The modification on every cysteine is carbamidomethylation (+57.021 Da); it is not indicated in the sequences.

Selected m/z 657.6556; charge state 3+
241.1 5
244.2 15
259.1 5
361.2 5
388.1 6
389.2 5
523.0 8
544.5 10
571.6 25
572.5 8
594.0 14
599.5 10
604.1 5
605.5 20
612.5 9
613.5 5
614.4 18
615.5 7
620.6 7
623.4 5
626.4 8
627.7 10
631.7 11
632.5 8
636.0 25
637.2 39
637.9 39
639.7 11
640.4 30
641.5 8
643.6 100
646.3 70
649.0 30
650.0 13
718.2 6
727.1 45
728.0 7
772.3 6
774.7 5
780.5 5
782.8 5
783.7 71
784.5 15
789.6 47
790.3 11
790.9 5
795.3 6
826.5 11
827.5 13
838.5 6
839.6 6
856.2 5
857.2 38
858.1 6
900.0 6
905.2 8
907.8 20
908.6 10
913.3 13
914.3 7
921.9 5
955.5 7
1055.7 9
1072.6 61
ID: [Carbamyl]-NTFIEHNEINRMPANK
Assignment confidence: leaning, 75%
Neutral mass: 1969.945 Da
Assignments: 1072.6 [y9] | 594.0 [y10++] | 727.1 [y12++] | 783.7 [y13++] | 857.2 [y14++] | 907.8 [y15++] | 605.5 [y15+++] | 259.1 [b2] | 856.2 [b14++] | 913.3 [b15++] | 244.2 [y2-NH3] | 241.1 [b2-H2O] | 388.1 [b3-H2O] | 571.6 [b9++ or y14+++]

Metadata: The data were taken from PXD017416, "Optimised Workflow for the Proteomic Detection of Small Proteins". In terms of species, the sample is from Bacillus subtilis subsp. subtilis str. 168. Experimental condition: strain: 168 trp+; material: cells; extract: Lys-C digest; method: LTQ Orbitrap Elite, CID. Ion dissociation was performed by CID. Low-resolution MS/MS; allow 0.5 m/z on fragment masses.